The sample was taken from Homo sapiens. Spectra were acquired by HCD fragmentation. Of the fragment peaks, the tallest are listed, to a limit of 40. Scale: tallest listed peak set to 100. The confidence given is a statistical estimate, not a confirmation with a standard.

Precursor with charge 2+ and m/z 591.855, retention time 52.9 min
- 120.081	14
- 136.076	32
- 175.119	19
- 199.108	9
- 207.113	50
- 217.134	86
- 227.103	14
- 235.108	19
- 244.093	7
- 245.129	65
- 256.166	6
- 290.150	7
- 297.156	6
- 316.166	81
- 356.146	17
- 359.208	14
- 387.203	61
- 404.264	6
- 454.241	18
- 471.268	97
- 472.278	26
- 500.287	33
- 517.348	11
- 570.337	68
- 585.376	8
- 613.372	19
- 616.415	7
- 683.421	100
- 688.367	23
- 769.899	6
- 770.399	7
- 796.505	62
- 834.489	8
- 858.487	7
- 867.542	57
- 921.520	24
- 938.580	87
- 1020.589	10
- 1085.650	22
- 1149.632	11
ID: PFAALLVPGAAR [0.99]
Formula: C56H91N15O13 | Explained intensity: 76% | Taxon: Homo sapiens | Order taken from the database: P8-A11
Peak identities: Imm-F 120.081, y1 175.119, a2 217.134, b2 245.129, int AAL 256.166, int FAA 290.150, int PGAA 297.156, b3 316.166, a4 359.208, b4 387.203, y5-NH3 454.241, y5 471.268, b5 500.287, y6 570.337, a6 585.376, b6 613.372, y7 683.421, y8 796.505, y9 867.542, y10 938.580, y11 1085.650